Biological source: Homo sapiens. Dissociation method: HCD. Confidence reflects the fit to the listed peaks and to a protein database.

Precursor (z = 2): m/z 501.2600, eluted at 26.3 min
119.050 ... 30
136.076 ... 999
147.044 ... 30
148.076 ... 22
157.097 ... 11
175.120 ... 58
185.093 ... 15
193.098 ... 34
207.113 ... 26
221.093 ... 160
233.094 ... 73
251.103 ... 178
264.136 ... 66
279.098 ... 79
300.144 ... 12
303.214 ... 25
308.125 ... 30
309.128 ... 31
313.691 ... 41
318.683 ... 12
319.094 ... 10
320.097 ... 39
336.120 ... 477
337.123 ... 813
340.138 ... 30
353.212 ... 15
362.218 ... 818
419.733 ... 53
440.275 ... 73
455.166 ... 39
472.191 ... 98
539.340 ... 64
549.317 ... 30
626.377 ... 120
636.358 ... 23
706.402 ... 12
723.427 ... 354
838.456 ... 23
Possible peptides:
1. YDPSVHKR: probable, 90%
Modified residues: none; Formula: C44H68N14O13; Monoisotopic mass: 1000.5090 Da; Precursor mass error: -3.6 ppm; Matched intensity: 59%; Bond coverage: 7 of 7; Protein match: Merlin (NF2, P35240); Residues: 153-160; Observed mass: 1000.505 Da
Fragment matches:
immonium Y: 136.076
y6^2: 362.218
y6: 723.427
a2: 251.103
y5: 626.377
b2: 279.098
y3: 440.275
y4: 539.340
y1: 175.120
y7^2: 419.733
y5^2: 313.691
PSVHK internal: 549.317
y2: 303.214
y7: 838.456
PS internal: 185.093
y6-H2O^2: 353.212
y6-NH3: 706.402
PS-CO internal: 157.097